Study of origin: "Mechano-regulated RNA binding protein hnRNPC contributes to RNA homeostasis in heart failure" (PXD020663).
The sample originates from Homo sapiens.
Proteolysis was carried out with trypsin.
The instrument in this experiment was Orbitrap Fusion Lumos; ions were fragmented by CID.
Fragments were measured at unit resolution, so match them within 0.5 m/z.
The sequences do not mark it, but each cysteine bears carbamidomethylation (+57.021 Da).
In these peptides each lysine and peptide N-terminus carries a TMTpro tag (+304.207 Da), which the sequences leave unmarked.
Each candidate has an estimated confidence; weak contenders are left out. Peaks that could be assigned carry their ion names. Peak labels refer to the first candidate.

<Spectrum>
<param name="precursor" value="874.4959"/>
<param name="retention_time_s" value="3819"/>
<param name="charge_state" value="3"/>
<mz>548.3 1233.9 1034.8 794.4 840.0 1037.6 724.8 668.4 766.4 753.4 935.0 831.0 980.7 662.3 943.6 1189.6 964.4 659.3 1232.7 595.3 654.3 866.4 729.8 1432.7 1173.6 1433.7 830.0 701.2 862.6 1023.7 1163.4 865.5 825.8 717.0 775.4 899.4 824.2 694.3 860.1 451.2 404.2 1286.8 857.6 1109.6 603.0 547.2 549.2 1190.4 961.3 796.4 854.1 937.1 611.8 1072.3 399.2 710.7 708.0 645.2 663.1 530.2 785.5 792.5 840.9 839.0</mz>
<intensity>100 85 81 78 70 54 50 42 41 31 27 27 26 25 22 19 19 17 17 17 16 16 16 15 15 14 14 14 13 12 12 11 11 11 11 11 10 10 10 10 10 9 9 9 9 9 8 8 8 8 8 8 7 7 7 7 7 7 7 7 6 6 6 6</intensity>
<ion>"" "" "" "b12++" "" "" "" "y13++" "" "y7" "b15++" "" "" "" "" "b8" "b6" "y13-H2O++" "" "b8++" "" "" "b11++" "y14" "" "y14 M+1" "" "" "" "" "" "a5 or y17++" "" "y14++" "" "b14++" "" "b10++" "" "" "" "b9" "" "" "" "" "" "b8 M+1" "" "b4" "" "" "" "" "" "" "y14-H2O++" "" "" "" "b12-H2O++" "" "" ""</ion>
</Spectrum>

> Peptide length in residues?
Peptide length = 22 residues.

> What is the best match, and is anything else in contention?
RFSTPAPQPTAEPLAPTVLAPR (99%)

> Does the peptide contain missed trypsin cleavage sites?
1 left uncut: after R1.

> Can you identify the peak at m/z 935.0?
The annotation at m/z 935.0 is b15++, which stands for the first 15 residues (RFSTPAPQPTAEPLA), charge 2+.

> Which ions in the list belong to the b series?
b4, b6, b8, b9, b10, b11, b12, b14 and b15.